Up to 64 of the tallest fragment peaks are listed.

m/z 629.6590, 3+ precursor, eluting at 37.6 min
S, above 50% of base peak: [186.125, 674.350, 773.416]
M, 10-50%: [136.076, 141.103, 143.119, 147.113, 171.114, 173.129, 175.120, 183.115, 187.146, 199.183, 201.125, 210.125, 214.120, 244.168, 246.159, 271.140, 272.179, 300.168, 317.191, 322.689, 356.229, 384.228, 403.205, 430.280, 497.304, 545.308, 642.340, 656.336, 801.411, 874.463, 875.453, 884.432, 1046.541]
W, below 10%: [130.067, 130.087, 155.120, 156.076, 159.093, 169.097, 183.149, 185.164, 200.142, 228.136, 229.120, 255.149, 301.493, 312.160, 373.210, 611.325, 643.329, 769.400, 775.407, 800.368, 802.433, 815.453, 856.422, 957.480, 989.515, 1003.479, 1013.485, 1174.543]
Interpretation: [Carbamidomethyl]-GVGIISEGNETVEDIAAR
Reliability: fair
Ions assigned: {"674.350": "y(6)+", "186.125": "a(2)+", "773.416": "y(7)+", "271.140": "b(3)+", "874.463": "y(8)+", "545.308": "y(5)+", "175.120": "y(1)+", "384.228": "b(4)+", "430.280": "y(4)+", "201.125": "internal IS", "214.120": "b(2)+", "143.119": "internal GI-CO", "317.191": "y(3)+", "173.129": "internal IS-CO", "356.229": "a(4)+", "171.114": "internal GI", "497.304": "b(5)+", "183.115": "internal IS-H2O", "300.168": "y(3)-NH3+", "656.336": "y(6)-H2O+", "246.159": "y(2)+", "884.432": "b(9)+", "1013.485": "b(10)+", "229.120": "internal VE"}

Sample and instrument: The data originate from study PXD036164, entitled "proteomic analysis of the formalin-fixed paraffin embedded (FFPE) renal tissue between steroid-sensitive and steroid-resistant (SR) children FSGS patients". organism=Homo sapiens. Recorded for this sample: material: kidney biopsy, formalin-fixed paraffin-embedded; clinical group: focal segmental glomerulosclerosis (children). Enzyme: trypsin. Data were collected with HCD fragmentation on Q Exactive HF.